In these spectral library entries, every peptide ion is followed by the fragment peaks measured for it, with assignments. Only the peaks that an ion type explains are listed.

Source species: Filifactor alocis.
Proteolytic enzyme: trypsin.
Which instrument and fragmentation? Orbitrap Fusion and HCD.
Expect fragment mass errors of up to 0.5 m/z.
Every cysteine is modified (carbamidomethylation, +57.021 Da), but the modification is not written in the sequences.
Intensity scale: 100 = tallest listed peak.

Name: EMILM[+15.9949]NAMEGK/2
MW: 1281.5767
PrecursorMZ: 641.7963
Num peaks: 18
147.05 34 y1
203.99 42 y2
233.00 94 a2
261.00 86 b2
315.05 31 y3-H2O
333.16 35 y3
374.22 39 b3
446.14 31 y4-H2O or y8-H2O 2+
455.52 35 y8 2+
464.29 36 y4
649.21 63 y6
791.31 31 a7
796.30 100 y7
797.27 36 y7 isotope
891.32 32 y8-H2O
909.36 100 y8
910.33 43 y8 isotope
1022.38 87 y9
Match probability: 98%

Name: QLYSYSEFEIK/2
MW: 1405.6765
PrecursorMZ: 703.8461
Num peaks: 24
147.10 23 y1
214.05 61 a2
224.09 23 b2-H2O
242.06 25 b2
260.25 29 y2
371.20 13 y3-H2O
387.08 9 b3-H2O
388.16 10 b3-NH3
405.12 18 b3
475.19 22 b4-NH3
536.37 18 y4
694.97 100 p-H2O 2+
725.31 10 b6-NH3
752.38 40 y6
753.33 15 y6 isotope
915.35 31 y7
916.32 17 y7 isotope
984.41 18 y8-H2O
1002.37 75 y8
1003.41 31 y8 isotope
1129.35 24 b9-H2O
1165.38 94 y9
1166.34 42 y9 isotope
1242.32 8 b10-H2O
Match probability: 99%

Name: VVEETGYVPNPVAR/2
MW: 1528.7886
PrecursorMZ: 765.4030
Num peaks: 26
171.09 24 a2
175.08 5 y1
199.12 31 b2
228.98 5 y2-NH3
328.12 12 b3
442.22 8 y4
457.17 5 b4
558.34 4 b5
597.25 4 b6-H2O
615.36 3 b6
653.31 100 y6
654.27 32 y6 isotope
752.35 45 y7
753.45 10 y7 isotope
778.35 6 b7
915.42 28 y8
916.49 8 y8 isotope
972.40 50 y9
973.35 22 y9 isotope
1073.43 39 y10
1074.47 24 y10 isotope
1202.57 23 y11
1203.51 6 y11 isotope
1313.57 5 y12-H2O
1331.54 15 y12
1332.52 7 y12 isotope
Match probability: 99%

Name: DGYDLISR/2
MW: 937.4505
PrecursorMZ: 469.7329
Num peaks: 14
145.15 7 a2
173.11 7 b2
175.12 13 y1
262.10 24 y2
336.08 8 b3
375.16 35 y3
488.25 58 y4
489.31 14 y4 isotope
564.06 18 b5
585.29 9 y5-H2O
603.34 100 y5
604.28 34 y5 isotope
766.33 13 y6
767.40 7 y6 isotope
Match probability: 99%